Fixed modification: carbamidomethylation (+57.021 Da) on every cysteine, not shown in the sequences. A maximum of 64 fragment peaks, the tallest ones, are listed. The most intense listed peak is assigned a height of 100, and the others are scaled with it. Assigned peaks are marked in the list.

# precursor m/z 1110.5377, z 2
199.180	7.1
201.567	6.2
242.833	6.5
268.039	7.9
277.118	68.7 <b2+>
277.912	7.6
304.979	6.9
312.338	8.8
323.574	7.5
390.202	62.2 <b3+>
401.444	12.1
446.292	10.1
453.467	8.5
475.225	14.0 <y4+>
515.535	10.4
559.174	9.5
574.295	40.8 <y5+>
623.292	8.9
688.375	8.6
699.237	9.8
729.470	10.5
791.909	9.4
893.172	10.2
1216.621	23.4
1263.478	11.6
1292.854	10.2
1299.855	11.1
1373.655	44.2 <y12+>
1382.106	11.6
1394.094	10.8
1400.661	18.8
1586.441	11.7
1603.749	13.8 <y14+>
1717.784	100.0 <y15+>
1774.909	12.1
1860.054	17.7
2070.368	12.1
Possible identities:
1) FELINTEDLEDDLVVNGER	fairly confident, 90%
Formula: C95H150N24O37; Share of listed intensity explained: 52%; Bond coverage: 7 of 18; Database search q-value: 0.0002; Protein: Ribosome quality control complex subunit TCF25 (Tcf25, Q8R3L2); Location: 62-80; Protein's organism: Mus musculus; Order not fixed by the main ion series: F1-E2, T6-E7, D8-V14, N16-R19

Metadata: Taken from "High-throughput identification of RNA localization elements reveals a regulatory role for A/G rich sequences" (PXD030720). Taxon: Mus musculus. Experimental condition: material: RNA pull-down eluate from differentiated neuronal cell lysate; extract: desthiobiotinylated RNA affinity purification. The proteins were cleaved with trypsin. Instrument | Q Exactive HF. These are deconvoluted peaks, so an ion of higher charge, the precursor included, can appear at its 1+ m/z.